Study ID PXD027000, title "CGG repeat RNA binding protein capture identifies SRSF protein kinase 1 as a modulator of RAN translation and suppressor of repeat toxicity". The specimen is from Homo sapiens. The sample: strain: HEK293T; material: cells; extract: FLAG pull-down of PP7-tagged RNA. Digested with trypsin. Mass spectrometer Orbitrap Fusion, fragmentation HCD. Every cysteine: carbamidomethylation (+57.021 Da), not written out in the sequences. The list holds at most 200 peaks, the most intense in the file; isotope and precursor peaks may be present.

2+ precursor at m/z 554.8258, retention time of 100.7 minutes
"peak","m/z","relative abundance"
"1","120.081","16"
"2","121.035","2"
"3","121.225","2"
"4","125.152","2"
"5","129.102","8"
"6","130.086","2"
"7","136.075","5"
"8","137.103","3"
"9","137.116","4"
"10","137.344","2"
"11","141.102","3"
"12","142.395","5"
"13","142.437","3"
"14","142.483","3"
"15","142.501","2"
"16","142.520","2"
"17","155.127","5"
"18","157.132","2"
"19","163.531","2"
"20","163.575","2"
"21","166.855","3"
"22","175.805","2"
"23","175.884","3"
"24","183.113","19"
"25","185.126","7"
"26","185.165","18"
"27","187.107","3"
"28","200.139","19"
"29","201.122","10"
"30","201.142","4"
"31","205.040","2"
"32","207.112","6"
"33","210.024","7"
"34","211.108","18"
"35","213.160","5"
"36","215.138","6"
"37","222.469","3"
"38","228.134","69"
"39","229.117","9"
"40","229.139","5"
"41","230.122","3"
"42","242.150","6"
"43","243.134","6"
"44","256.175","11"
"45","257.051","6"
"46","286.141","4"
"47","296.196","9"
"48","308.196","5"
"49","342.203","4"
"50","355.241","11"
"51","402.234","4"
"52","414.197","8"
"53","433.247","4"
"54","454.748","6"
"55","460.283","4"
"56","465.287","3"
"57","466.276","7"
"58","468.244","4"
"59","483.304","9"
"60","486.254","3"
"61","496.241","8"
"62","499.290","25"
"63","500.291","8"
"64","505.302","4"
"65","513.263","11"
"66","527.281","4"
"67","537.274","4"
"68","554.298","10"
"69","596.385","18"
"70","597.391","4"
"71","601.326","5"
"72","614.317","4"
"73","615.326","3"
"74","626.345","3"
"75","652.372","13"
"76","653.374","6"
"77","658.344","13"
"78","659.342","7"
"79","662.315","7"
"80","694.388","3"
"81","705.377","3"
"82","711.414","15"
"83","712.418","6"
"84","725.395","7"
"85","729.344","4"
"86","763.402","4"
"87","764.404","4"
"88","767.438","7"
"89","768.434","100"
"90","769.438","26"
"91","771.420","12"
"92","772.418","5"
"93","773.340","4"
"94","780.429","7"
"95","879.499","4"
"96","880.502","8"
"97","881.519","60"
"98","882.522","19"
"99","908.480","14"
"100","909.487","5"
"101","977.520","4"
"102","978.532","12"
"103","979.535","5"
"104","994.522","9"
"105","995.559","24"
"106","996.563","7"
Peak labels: 155.127 [y1 +K(+8.01)], 256.175 [y2 +T], 355.241 [y3 +V], 483.304 [y4 +Q], 596.385 [y5 +L], 711.414 [y6 +D], 768.434 [y7 +G], 881.519 [y8 +I], 995.559 [y9 +N], 228.134 [b2 +LN], 513.263 [b5 +IGD], 626.345 [b6 +L], 137.116 [y1-H2O], 465.287 [y4-H2O], 466.276 [y4-NH3], 694.388 [y6-NH3], 978.532 [y9-NH3], 211.108 [b2-NH3], 496.241 [b5-NH3], 200.139 [a2], 183.113 [internal-VT-H2O], 201.122 [internal-VT], 229.117 [internal-DL], 242.150 [internal-LQ], 286.141 [internal-IGD], 414.197 [internal-GDLQ], 201.142 [a2 13C], 229.139 [b2 13C], 230.122 [internal-DL 13C], 597.391 [y5 13C], 712.418 [y6 13C], 769.438 [y7 13C], 882.522 [y8 13C], 979.535 [y9-NH3 13C], 996.563 [y9 13C]
Peptide call: LNIGDLQVTK(+8.01)
Estimated probability: 99%
PTMs: a heavy SILAC label on K10
Formula: C42[13C]6H85N11[15N]2O16
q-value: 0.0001
Source protein: 26S proteasome non-ATPase regulatory subunit 13 (PSMD13, Q9UNM6)
Protein positions: 123-132
Precursor neutral mass: 1107.637 Da